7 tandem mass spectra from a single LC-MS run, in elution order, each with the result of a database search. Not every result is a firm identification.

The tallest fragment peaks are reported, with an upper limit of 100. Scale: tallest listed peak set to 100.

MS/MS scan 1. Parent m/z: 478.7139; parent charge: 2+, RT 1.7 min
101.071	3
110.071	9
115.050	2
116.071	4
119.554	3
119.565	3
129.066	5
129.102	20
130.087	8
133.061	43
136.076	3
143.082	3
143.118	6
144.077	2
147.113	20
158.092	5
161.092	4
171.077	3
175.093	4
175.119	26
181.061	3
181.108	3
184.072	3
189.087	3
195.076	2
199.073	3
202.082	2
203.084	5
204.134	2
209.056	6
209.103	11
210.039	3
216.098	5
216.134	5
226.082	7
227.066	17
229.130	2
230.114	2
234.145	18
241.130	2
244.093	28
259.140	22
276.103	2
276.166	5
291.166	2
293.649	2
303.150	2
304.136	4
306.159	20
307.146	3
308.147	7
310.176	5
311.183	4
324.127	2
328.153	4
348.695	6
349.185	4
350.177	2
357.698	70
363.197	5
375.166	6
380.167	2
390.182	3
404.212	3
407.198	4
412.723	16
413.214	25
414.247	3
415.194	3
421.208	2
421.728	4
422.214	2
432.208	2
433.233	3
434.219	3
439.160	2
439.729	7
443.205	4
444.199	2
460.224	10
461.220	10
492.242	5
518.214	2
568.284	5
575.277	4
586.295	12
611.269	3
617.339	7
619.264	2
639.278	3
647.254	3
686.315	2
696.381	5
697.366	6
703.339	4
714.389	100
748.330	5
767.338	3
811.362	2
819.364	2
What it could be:
1. HAHGDQ[Deamidated]YK, 0.85
2. none of these, 0.15
Error: -1.6 ppm; Neutral mass: 955.413 Da
Peak annotations:
- y1 +K, 147.113
- y2 +Y, 310.176
- y5 +GDQ[Deamidated], 611.269
- y6 +H, 748.330
- y7 +A, 819.364
- b2 +HA, 209.103
- b5 +HGD, 518.214
- b6 +Q[Deamidated], 647.254
- b6(2+), 324.127
- y1-H2O, 129.102
- y1-NH3, 130.087
- y3-H2O, 421.208
- b3-H2O, 328.153
- a2, 181.108
- imm(H), 110.071
- imm(Y), 136.076

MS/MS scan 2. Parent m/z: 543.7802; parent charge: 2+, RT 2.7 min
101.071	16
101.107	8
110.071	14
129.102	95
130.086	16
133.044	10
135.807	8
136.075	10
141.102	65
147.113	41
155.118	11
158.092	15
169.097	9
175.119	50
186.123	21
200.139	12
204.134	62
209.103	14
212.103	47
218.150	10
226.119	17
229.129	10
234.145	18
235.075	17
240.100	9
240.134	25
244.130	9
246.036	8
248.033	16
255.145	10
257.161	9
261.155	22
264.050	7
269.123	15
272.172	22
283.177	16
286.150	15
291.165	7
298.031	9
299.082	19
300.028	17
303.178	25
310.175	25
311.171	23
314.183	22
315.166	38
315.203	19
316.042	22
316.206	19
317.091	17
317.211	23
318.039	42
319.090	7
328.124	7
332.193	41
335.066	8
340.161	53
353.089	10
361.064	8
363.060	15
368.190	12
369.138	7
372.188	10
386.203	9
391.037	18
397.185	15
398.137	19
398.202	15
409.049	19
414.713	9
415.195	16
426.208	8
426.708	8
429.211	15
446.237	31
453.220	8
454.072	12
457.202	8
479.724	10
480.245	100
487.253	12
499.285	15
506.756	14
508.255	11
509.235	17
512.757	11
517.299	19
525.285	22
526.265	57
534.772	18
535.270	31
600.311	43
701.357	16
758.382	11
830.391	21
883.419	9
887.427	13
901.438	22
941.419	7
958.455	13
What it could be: unassigned
Neutral mass: 1085.546 Da

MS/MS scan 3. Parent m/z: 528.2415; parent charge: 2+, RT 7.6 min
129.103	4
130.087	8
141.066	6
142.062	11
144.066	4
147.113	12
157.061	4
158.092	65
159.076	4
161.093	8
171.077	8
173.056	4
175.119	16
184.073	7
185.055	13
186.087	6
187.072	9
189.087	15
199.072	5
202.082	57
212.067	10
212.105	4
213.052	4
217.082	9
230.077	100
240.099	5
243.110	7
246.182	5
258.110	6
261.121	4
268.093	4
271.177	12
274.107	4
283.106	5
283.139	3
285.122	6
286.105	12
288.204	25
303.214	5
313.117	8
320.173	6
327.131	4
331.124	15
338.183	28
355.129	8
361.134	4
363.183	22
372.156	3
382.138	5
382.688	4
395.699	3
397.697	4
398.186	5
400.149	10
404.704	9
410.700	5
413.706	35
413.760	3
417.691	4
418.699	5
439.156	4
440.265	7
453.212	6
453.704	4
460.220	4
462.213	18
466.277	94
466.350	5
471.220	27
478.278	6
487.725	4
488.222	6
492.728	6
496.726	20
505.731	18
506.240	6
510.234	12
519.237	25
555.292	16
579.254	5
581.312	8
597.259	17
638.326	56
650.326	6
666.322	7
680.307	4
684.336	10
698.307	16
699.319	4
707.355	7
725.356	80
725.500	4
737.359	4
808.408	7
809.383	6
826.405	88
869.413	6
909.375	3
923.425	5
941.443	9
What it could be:
1. [Carbamidomethyl]-GDTSGDYRK, 0.85
2. none of these, 0.15
Error: +0.5 ppm; Neutral mass: 1054.468 Da
Peak annotations:
- y1 +K, 147.113
- y2 +R, 303.214
- y3 +Y, 466.277
- y5 +GD, 638.326
- y6 +S, 725.356
- y6(2+), 363.183
- y7 +T, 826.405
- y7(2+), 413.706
- y8(2+) +D, 471.220
- b2 +[Carbamidomethyl]-GD, 230.077
- b3 +T, 331.124
- b8, 909.375
- y1-H2O, 129.103
- y1-NH3, 130.087
- y6-H2O, 707.355
- y7-NH3, 809.383
- y7-H2O(2+), 404.704
- y8-H2O, 923.425
- y8-H2O(2+), 462.213
- b2-H2O, 212.067
- b3-H2O, 313.117
- b4-H2O, 400.149
- a2, 202.082
- p-H2O(2+), 519.237
- internal TS-CO, 161.093
- internal TS-H2O, 171.077
- internal GD, 173.056
- internal TS, 189.087
- internal DT-H2O, 199.072
- internal DT, 217.082
- internal YR, 320.173
- internal DTSG, 361.134

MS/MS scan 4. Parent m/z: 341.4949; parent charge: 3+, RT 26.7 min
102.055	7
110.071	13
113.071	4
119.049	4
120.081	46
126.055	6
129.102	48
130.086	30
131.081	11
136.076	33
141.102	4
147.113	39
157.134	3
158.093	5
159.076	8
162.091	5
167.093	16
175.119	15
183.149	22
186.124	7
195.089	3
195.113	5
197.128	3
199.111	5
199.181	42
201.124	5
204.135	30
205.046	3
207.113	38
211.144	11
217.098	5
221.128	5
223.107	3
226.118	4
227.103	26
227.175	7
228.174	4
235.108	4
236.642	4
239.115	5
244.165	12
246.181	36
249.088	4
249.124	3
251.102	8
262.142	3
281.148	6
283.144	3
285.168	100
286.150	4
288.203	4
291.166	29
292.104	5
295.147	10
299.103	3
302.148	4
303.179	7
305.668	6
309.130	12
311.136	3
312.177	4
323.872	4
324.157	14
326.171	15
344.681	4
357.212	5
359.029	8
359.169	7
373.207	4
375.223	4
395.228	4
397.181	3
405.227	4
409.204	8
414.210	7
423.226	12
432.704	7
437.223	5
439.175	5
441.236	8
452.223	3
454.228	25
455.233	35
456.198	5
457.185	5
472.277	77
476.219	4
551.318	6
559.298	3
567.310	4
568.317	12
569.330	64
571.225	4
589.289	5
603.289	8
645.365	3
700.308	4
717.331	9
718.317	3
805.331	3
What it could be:
1. ASFNH[Carbamidomethyl]FDK, 0.75
2. none of these, 0.25
Neutral mass: 1021.463 Da
Peak annotations:
- y1 +K, 147.113
- y2 +D, 262.142
- y3 +F, 409.204
- y4 +H[Carbamidomethyl], 603.289
- y4(2+), 302.148
- y5 +N, 717.331
- y5(2+), 359.169
- y6(2+) +F, 432.704
- y7(2+) +S, 476.219
- b2 +AS, 159.076
- y1-H2O, 129.102
- y1-NH3, 130.086
- y5-NH3, 700.308
- a2, 131.081
- imm(H), 110.071
- imm(F), 120.081

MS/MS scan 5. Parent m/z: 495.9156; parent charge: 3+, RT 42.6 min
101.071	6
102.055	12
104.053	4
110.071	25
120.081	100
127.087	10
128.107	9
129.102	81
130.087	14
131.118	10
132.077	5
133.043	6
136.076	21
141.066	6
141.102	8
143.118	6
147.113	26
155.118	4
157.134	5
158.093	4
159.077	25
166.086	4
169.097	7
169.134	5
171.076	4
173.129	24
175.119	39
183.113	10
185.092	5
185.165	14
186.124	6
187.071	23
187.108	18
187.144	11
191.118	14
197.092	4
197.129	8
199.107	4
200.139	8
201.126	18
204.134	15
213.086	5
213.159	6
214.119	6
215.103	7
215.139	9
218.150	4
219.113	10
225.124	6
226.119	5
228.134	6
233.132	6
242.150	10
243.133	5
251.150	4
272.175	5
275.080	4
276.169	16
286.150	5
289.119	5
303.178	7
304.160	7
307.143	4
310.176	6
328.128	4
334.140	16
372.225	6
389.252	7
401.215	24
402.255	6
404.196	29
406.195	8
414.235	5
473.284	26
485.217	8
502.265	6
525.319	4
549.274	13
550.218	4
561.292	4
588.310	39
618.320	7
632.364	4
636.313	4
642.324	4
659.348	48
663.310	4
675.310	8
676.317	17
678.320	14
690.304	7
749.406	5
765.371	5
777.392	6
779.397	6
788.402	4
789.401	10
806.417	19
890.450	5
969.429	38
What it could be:
1. IQFKPD[Dehydrated]DGTTPER, 0.40
2. IQFKPDD[Dehydrated]GTTPER, 0.30
3. IQFKPDDGT[Dehydrated]TPER, 0.15
Neutral mass: 1484.725 Da
Peak annotations (first sequence):
- y1 +R, 175.119
- y2 +E, 304.160
- y3 +P, 401.215
- y4 +T, 502.265
- y9, 969.429
- y9(2+), 485.217
- b2 +IQ, 242.150
- y1-NH3, 158.093
- y2-H2O, 286.150
- y6-H2O, 642.324
- y12-NH3(2+), 678.320
- b2-NH3, 225.124
- imm(Q), 101.071
- imm(E), 102.055
- imm(F), 120.081

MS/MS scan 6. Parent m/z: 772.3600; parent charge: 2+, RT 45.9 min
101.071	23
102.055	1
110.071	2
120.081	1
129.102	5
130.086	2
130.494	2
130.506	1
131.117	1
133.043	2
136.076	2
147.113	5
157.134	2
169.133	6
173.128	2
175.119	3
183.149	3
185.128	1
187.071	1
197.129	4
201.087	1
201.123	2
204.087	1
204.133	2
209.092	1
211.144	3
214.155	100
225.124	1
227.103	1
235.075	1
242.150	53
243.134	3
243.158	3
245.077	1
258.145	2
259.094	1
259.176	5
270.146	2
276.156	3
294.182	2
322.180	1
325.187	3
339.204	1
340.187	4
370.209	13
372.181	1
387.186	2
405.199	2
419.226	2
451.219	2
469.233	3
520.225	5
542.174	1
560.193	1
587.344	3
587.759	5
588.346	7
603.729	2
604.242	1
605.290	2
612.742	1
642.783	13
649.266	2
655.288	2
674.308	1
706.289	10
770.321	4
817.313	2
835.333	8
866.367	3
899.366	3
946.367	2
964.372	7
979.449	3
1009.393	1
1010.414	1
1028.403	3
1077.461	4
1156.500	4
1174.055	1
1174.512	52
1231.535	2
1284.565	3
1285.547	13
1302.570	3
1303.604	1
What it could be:
1. [Carbamidomethyl]-ALQPLEEGEDEEK, 0.65
2. none of these, 0.35
Neutral mass: 1542.705 Da
Peak annotations:
- y1 +K, 147.113
- y2 +E, 276.156
- y3 +E, 405.199
- y4 +D, 520.225
- y5 +E, 649.266
- y6 +G, 706.289
- y7 +E, 835.333
- y8 +E, 964.372
- y9 +L, 1077.461
- y10 +P, 1174.512
- y10(2+), 587.759
- y11 +Q, 1302.570
- b2 +[Carbamidomethyl]-AL, 242.150
- b3 +Q, 370.209
- y1-H2O, 129.102
- y1-NH3, 130.086
- y2-H2O, 258.145
- y3-H2O, 387.186
- y8-H2O, 946.367
- y10-H2O, 1156.500
- y11-H2O, 1284.565
- y11-NH3, 1285.547
- y11-H2O(2+), 642.783
- a1, 101.071
- a2, 214.155
- internal PL-CO, 183.149
- internal EG, 187.071
- internal PL, 211.144
- internal LE-H2O, 225.124
- internal LE, 243.134
- internal ED, 245.077
- internal EE, 259.094
- internal LQP, 339.204
- internal PLE, 340.187
- internal PLEE, 469.233
- imm(E), 102.055

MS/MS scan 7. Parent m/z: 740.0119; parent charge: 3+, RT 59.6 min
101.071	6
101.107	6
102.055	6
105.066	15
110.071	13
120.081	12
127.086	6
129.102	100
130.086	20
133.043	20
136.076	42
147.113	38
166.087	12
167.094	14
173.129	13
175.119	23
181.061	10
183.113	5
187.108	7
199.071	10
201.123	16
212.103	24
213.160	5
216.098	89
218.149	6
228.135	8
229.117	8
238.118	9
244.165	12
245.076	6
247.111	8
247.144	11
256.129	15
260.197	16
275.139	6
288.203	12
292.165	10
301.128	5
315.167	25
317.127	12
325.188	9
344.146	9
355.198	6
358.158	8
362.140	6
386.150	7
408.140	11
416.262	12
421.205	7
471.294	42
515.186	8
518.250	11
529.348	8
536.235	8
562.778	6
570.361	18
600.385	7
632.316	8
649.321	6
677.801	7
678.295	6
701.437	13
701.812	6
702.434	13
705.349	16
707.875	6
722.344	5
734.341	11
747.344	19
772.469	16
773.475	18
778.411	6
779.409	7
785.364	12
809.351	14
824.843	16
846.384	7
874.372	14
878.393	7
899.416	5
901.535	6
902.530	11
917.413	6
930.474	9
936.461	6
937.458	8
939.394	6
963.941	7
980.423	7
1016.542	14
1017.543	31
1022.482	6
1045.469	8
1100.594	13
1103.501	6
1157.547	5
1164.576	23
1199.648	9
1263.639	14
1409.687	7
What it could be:
1. KYEDIC[Carbamidomethyl]PSTH[Carbamidomethyl]NMDVPNIK, 0.90
Error: -2.5 ppm; Neutral mass: 2217.014 Da
Peak annotations:
- y1 +K, 147.113
- y2 +I, 260.197
- y4 +PN, 471.294
- y5 +V, 570.361
- y8 +NMD, 930.474
- y9(2+) +H[Carbamidomethyl], 562.778
- y12 +PST, 1409.687
- y12(2+), 705.349
- y13(2+) +C[Carbamidomethyl], 785.364
- y15(2+) +DI, 899.416
- y16(2+) +E, 963.941
- y17(2+) +Y, 1045.469
- b2 +KY, 292.165
- b3 +E, 421.205
- b4 +D, 536.235
- b5 +I, 649.321
- b6 +C[Carbamidomethyl], 809.351
- b11(2+), 701.812
- b13(2+) +MD, 824.843
- b14(2+) +V, 874.372
- y1-H2O, 129.102
- y1-NH3, 130.086
- b2-NH3, 275.139
- a1, 101.107
- p-NH3(3+), 734.341
- internal PNI, 325.188
- internal YED, 408.140
- imm(E), 102.055
- imm(H), 110.071
- imm(C(cam)), 133.043
- imm(Y), 136.076

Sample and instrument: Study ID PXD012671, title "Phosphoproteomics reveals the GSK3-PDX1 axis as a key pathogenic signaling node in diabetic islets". The study's record names Homo sapiens and Mus musculus. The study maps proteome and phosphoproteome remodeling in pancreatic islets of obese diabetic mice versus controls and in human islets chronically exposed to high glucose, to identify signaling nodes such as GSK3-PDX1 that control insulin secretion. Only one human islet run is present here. SDC lysis, single-step reduction/alkylation, tryptic digestion (iST); phosphopeptides enriched with TiO2 (EasyPhos); single-run LC-MS/MS without prefractionation on Q Exactive. Sample details: material: pancreatic islets. Digestion: trypsin. Instrument: Q Exactive (fragmentation by HCD).